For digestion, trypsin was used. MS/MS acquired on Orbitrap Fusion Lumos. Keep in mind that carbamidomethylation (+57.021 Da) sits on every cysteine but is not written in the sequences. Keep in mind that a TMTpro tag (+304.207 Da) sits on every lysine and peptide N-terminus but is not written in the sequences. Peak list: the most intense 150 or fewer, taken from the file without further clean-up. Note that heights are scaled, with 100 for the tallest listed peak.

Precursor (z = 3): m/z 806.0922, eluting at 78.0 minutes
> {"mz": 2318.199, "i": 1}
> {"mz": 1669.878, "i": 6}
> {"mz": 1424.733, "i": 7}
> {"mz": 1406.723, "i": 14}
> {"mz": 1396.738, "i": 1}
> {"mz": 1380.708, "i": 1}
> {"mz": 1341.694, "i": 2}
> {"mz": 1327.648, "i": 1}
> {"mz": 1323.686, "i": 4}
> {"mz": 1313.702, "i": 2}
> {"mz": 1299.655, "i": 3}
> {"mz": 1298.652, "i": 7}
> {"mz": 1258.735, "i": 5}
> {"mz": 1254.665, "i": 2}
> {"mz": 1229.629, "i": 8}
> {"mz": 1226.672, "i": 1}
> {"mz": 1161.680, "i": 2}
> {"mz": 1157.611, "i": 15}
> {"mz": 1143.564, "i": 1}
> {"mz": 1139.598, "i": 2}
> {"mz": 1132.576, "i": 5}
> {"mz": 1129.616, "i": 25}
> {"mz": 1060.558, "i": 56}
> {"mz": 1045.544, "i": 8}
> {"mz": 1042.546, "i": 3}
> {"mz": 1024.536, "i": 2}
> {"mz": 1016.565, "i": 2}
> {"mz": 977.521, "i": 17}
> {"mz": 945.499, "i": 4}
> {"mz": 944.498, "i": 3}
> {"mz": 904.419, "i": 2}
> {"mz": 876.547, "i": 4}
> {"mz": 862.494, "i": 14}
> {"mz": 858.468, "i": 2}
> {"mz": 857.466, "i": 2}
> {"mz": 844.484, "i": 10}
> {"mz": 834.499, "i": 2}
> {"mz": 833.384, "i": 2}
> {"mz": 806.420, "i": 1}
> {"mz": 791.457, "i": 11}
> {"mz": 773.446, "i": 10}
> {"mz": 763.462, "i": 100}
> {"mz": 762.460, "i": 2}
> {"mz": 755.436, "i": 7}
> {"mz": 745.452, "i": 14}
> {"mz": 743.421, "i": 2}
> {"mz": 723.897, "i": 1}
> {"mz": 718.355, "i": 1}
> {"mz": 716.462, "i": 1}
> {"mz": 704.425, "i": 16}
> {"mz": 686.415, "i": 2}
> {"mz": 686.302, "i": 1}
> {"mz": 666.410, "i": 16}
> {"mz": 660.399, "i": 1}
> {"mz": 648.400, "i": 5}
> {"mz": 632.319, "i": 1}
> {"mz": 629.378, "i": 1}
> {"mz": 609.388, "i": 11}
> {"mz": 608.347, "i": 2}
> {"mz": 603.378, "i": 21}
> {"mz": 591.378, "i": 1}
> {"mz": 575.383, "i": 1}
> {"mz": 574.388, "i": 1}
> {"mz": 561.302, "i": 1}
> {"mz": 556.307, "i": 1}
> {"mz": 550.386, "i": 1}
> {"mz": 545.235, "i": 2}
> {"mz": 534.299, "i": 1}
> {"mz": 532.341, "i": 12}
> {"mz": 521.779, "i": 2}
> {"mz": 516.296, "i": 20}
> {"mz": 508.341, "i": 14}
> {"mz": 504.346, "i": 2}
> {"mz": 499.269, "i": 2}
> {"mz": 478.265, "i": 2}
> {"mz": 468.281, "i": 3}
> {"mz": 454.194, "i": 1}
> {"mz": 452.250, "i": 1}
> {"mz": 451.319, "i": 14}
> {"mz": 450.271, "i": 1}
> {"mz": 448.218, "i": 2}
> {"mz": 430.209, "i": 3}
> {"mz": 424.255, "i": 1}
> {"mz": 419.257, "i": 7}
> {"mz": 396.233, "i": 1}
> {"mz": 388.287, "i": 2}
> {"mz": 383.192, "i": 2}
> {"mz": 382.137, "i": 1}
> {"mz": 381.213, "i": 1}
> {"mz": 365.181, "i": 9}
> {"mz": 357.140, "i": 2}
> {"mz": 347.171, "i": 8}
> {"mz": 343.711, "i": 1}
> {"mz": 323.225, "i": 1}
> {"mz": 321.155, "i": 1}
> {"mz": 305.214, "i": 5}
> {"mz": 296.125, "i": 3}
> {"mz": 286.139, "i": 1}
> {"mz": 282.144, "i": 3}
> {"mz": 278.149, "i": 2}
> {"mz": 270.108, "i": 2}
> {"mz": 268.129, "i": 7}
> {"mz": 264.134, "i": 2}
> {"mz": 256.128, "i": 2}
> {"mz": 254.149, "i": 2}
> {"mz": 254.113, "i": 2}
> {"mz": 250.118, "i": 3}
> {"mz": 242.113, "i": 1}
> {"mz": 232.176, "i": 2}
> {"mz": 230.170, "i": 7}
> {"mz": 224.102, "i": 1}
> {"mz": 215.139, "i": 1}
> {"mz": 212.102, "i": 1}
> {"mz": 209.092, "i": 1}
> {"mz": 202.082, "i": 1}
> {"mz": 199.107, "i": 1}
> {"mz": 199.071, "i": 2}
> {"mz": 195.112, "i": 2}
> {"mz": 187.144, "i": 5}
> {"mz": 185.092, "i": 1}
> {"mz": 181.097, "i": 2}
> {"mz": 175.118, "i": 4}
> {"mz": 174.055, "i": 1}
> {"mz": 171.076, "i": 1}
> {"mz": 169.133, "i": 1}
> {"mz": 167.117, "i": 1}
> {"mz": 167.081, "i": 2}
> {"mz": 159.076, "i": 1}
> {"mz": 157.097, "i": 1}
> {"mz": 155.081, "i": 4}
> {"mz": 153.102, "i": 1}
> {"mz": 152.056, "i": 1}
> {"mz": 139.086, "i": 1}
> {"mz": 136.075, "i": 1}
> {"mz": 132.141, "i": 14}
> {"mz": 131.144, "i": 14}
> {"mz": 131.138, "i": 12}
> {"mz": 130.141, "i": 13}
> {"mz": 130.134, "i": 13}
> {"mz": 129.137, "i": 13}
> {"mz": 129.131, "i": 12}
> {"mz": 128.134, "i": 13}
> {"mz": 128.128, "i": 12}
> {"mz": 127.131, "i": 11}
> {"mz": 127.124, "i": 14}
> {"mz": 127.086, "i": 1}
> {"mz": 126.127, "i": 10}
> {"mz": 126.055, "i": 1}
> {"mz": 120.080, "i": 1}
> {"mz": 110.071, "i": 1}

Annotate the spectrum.
451.319 is y1; 508.341 is y2; 609.388 is y3; 666.410 is y4; 763.462 is y5; 876.547 is y6; 1161.680 is y9; 1258.735 is y10; 419.257 is b1; 532.341 is b2; 603.378 is b3; 704.425 is b4; 791.457 is b5; 862.494 is b6; 977.521 is b7; 591.378 is y3-18; 648.400 is y4-18; 745.452 is y5-18; 686.415 is b4-18; 844.484 is b6-18; 1060.558 is b8-98; 1157.611 is b9-98; 1254.665 is b10-98; 1341.694 is b11-98; 504.346 is a2; 575.383 is a3; 834.499 is a6; 127.086 is PG-28 internal; 155.081 is PG internal; 157.097 is PS-28 internal; 159.076 is SA internal; 167.081 is PS-18 internal; 167.117 is PP-28 internal; 185.092 is PS internal; 187.144 is TI-28 internal; 195.112 is PP internal; 215.139 is TI internal; 256.128 is PGT internal; 264.134 is PPS-18 internal; 268.129 is PST-18 internal; 282.144 is PPS internal; 286.139 is PST internal; 383.192 is PPST internal; 305.214 is tag ion; 126.127 is reporter; 127.124 is reporter; 127.131 is reporter; 128.128 is reporter; 128.134 is reporter; 129.131 is reporter; 129.137 is reporter; 130.134 is reporter; 130.141 is reporter; 131.138 is reporter; 131.144 is reporter; 132.141 is reporter

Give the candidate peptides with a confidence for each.
NLATSADT(+79.97)PPSTIPGTGK
Match probability: 99%
Could also be: none